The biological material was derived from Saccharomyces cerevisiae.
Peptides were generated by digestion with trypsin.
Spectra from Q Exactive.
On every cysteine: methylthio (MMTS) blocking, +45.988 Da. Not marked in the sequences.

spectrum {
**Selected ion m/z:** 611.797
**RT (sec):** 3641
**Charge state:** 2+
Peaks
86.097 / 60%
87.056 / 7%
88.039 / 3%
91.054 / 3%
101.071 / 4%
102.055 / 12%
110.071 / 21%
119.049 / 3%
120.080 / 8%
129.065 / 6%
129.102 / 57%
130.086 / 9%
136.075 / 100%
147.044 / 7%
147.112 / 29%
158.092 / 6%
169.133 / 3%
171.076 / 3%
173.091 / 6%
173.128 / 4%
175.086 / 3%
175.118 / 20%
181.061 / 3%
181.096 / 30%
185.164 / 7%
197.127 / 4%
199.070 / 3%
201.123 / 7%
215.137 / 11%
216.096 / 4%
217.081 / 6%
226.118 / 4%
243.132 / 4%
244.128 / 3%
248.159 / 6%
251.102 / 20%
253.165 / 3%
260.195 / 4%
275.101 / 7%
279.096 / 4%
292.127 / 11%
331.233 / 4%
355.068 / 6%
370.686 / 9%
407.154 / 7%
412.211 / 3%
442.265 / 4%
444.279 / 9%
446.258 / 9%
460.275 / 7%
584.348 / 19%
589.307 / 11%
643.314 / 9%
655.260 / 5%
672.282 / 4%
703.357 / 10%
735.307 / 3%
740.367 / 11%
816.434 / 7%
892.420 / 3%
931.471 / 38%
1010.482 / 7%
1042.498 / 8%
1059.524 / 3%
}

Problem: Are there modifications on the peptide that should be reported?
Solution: Negative.

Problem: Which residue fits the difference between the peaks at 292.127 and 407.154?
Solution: The gap amounts to 115.027; the matching residue is aspartate (D) at residue mass 115.027.

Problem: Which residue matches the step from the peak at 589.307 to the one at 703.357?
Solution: A difference of 114.050 is observed; it matches asparagine (N), residue mass 114.043.

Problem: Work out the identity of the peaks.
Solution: 147.112: y1 +K, 260.195: y2 +I, 331.233: y3 +A, 460.275: y4 +E, 589.307: y5 +E, 703.357: y6 +N, 816.434: y7 +L, 931.471: y8 +D, 1059.524: y9 +Q, 292.127: b2 +YQ, 407.154: b3 +D, 129.102: y1-H2O, 130.086: y1-NH3, 442.265: y4-H2O, 1042.498: y9-NH3, 275.101: b2-NH3, 86.097: immonium L/I, 87.056: immonium N, 88.039: immonium D, 101.071: immonium Q, 102.055: immonium E, 136.075: immonium Y

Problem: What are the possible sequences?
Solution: YQDLNEEAIK, probability 90%